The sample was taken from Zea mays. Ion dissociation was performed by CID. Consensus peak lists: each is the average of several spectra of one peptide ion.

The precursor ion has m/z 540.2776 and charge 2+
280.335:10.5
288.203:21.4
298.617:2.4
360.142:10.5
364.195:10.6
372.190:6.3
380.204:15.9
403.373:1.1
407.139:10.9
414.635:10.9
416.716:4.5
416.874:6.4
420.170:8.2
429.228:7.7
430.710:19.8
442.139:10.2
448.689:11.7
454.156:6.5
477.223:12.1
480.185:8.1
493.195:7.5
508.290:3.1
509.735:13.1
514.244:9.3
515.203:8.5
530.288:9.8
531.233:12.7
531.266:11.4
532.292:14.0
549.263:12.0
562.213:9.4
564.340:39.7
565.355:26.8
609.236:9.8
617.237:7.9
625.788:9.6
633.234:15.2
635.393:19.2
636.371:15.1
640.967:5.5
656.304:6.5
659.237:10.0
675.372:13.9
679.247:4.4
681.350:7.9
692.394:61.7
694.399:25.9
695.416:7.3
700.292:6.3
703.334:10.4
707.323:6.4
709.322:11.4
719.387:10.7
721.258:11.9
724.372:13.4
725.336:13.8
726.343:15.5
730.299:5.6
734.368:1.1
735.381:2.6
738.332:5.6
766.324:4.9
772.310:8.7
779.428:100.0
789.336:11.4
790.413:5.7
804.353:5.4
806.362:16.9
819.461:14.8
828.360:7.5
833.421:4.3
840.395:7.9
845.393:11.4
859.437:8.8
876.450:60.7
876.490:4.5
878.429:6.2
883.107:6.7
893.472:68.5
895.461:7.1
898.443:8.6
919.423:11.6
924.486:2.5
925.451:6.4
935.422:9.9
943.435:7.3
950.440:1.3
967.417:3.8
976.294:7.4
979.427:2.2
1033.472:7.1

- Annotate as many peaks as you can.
  y2 288.203
y4 564.340
y5 635.393
y6 692.394
y7 779.428
y8 893.472
b7 679.247
y6-NH3 675.372
y8-NH3 876.450
precursor-H2O++ 531.266

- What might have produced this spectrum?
  1. GENSGAYIIR | 99%